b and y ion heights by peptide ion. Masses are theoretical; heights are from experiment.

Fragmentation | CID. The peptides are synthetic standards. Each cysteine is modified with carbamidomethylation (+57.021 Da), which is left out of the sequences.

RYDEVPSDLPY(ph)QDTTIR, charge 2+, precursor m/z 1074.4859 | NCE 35
320.172;10 <b2>
435.199;150 <b3>
490.298;150 <y4>
564.241;190 <b4>
605.325;10 <y5>
663.310;240 <b5>
733.384;10 <y6>
760.362;20 <b6>
847.394;30 <b7>
962.421;999 <b8>
976.414;30 <y7>
1186.550;749 <y9>
1301.577;30 <y10>
1388.609;20 <y11>
1415.588;10 <b11>
1485.662;380 <y12>
1543.646;10 <b12>
1584.731;50 <y13>
1658.673;130 <b13>
1713.773;20 <y14>
1828.800;20 <y15>
1973.853;20 <b16>

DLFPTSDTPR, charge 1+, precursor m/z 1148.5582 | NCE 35
373.219;150 <y3>
661.319;10 <b6>
773.379;60 <y7>
877.394;20 <b8>
920.447;50 <y8>
1033.531;999 <y9>

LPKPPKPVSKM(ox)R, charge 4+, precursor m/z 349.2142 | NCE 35
245.139;10 <y6 3+>
331.223;20 <b6 2+>
352.539;10 <y9 3+>
367.205;80 <y6 2+>
395.238;80 <y10 3+>
427.588;999 <y11 3+>
479.779;10 <y8 2+>
528.305;569 <y9 2+>
537.281;10 <y4>

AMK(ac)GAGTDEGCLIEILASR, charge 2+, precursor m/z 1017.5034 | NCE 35
333.188;130 <y3>
373.190;150 <b3>
430.212;50 <b4>
446.272;390 <y4>
501.249;110 <b5>
558.270;40 <b6>
559.356;270 <y5>
560.724;30 <b11 2+>
659.318;40 <b7>
688.399;699 <y6>
738.329;30 <b14 2+>
767.383;10 <y14 2+>
774.345;90 <b8>
801.483;260 <y7>
802.901;50 <y15 2+>
831.412;100 <y16 2+>
903.388;100 <b9>
914.567;200 <y8>
916.465;999 <y17 2+>
930.448;100 <b18 2+>
960.409;40 <b10>
981.985;50 <y18 2+>
1074.598;140 <y9>
1120.440;50 <b11>
1131.619;529 <y10>
1233.524;90 <b12>
1260.662;350 <y11>
1346.608;280 <b13>
1375.689;410 <y12>
1475.651;130 <b14>
1476.736;260 <y13>
1533.758;569 <y14>
1588.734;280 <b15>
1604.795;160 <y15>
1661.816;480 <y16>
1701.819;200 <b16>
1772.856;90 <b17>
1831.922;10 <y17>
1859.888;30 <b18>

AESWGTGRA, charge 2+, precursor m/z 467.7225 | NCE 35
201.087;500 <b2>
246.156;50 <y2>
288.119;240 <b3>
303.178;170 <y3>
324.167;60 <y6 2+>
367.683;549 <y7 2+>
404.225;200 <y4>
423.199;879 <b8 2+>
432.204;270 <y8 2+>
461.247;979 <y5>
474.198;20 <b4>
531.220;50 <b5>
632.267;60 <b6>
647.326;340 <y6>
734.358;999 <y7>

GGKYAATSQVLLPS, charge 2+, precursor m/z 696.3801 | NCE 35
203.103;140 <y2>
316.187;60 <y3>
477.246;40 <b5>
538.790;20 <b11 2+>
548.283;60 <b6>
595.332;100 <b12 2+>
643.859;60 <b13 2+>
649.330;90 <b7>
656.398;10 <y6>
667.869;10 <y13 2+>
736.362;10 <b8>
743.430;20 <y7>
844.477;20 <y8>
864.421;20 <b9>
915.515;20 <y9>
963.489;60 <b10>
1076.573;160 <b11>
1189.658;999 <b12>

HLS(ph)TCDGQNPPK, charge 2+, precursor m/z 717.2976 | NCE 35
244.166;100 <y2>
251.150;769 <b2>
320.674;130 <y6 2+>
341.218;999 <y3>
418.149;40 <b3>
455.261;170 <y4>
490.171;30 <b8 2+>
519.196;20 <b4>
547.192;40 <b9 2+>
583.320;40 <y5>
595.718;70 <b10 2+>
640.341;989 <y6>
644.245;60 <b11 2+>
648.768;200 <y11 2+>
679.227;240 <b5>
755.368;160 <y7>
794.254;579 <b6>
851.275;40 <b7>
915.399;210 <y8>
979.334;230 <b8>
1016.447;460 <y9>
1093.377;809 <b9>
1183.445;490 <y10>
1190.430;40 <b10>
1287.482;30 <b11>
1296.529;20 <y11>

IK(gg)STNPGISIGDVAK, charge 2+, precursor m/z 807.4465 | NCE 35
317.218;50 <y3>
356.229;140 <b2>
432.245;20 <y4>
443.261;80 <b3>
489.267;140 <y5>
544.309;40 <b4>
602.351;80 <y6>
658.352;310 <b5>
689.383;430 <y7>
698.875;30 <b13 2+>
734.394;20 <b14 2+>
750.904;240 <y14 2+>
755.405;40 <b6>
812.426;10 <b7>
859.488;60 <y9>
925.510;220 <b8>
956.541;999 <y10>
1012.542;40 <b9>
1070.584;160 <y11>
1125.626;90 <b10>
1171.632;170 <y12>
1182.648;10 <b11>
1258.664;759 <y13>
1297.675;50 <b12>
1396.743;40 <b13>
1467.780;40 <b14>

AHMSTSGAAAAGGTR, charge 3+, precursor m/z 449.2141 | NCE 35
175.119;10 <y1>
231.127;20 <y5 2+>
266.646;50 <y6 2+>
276.167;20 <y2>
302.164;40 <y7 2+>
333.188;140 <y3>
366.193;10 <y9 2+>
372.161;90 <b8 2+>
390.210;659 <y4>
407.679;130 <b9 2+>
409.709;10 <y10 2+>
427.176;20 <b4>
443.198;220 <b10 2+>
460.233;50 <y11 2+>
461.247;270 <y5>
478.716;999 <b11 2+>
503.749;10 <y12 2+>
507.227;280 <b12 2+>
528.224;10 <b5>
532.284;110 <y6>
535.738;30 <b13 2+>
586.262;40 <b14 2+>
603.321;30 <y7>
615.255;10 <b6>
743.314;30 <b8>
814.351;40 <b9>
885.388;20 <b10>

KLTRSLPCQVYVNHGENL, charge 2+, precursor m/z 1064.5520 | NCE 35
432.209;10 <y4>
499.335;60 <b4>
569.268;290 <y5>
586.367;70 <b5>
592.334;10 <b10 2+>
666.804;170 <y11 2+>
673.866;20 <b11 2+>
683.311;390 <y6>
699.451;559 <b6>
723.400;20 <b12 2+>
771.872;30 <y13 2+>
780.422;50 <b13 2+>
782.379;220 <y7>
796.504;60 <b7>
815.388;40 <y14 2+>
848.951;869 <b14 2+>
877.462;300 <b15 2+>
893.439;40 <y15 2+>
941.983;999 <b16 2+>
943.963;150 <y16 2+>
945.442;599 <y8>
956.535;50 <b8>
999.005;839 <b17 2+>
1000.505;230 <y17 2+>
1044.511;140 <y9>
1084.593;200 <b9>
1172.569;30 <y10>
1183.662;759 <b10>
1332.600;40 <y11>
1346.725;480 <b11>
1429.653;769 <y12>
1445.793;939 <b12>
1542.737;120 <y13>
1559.836;519 <b13>
1629.769;60 <y14>
1696.895;50 <b14>

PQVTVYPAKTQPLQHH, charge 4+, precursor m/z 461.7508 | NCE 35
156.077;20 <y1>
226.119;20 <b2>
316.169;40 <y5 2+>
325.187;60 <b3>
380.198;30 <y6 2+>
386.212;549 <y10 3+>
421.194;60 <y3>
426.235;40 <b4>
440.567;240 <y11 3+>
492.779;20 <b9 2+>
494.770;10 <y8 2+>
507.272;160 <y13 3+>
525.303;480 <b5>
530.288;80 <y9 2+>
534.278;20 <y4>
540.295;40 <y14 3+>
563.642;30 <b15 3+>
578.815;999 <y10 2+>
607.332;150 <b11 2+>
631.331;40 <y5>
660.346;140 <y11 2+>
688.366;90 <b6>
709.881;20 <y12 2+>

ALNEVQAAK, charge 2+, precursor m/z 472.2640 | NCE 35
147.113;96 <y1>
185.128;241 <b2>
218.150;48 <y2>
258.661;12 <y5 2+>
289.187;144 <y3>
299.171;60 <b3>
380.203;421 <y7 2+>
417.246;169 <y4>
428.214;289 <b4>
436.745;156 <y8 2+>
516.314;397 <y5>
527.282;84 <b5>
645.357;169 <y6>
655.341;72 <b6>
726.378;48 <b7>
759.400;999 <y7>
797.415;325 <b8>

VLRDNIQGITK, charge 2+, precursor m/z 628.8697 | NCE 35
213.160;40 <b2>
248.160;390 <y2>
299.669;20 <b5 2+>
361.245;50 <y3>
369.261;90 <b3>
387.229;70 <y7 2+>
418.266;330 <y4>
420.240;20 <b7 2+>
448.751;80 <b8 2+>
484.288;230 <b4>
505.293;20 <b9 2+>
522.793;80 <y9 2+>
546.325;150 <y5>
555.817;180 <b10 2+>
579.336;80 <y10 2+>
598.331;110 <b5>
659.409;40 <y6>
711.415;240 <b6>
773.452;200 <y7>
839.473;569 <b7>
888.479;110 <y8>
896.495;420 <b8>
1009.579;999 <b9>
1044.580;30 <y9>
1110.627;330 <b10>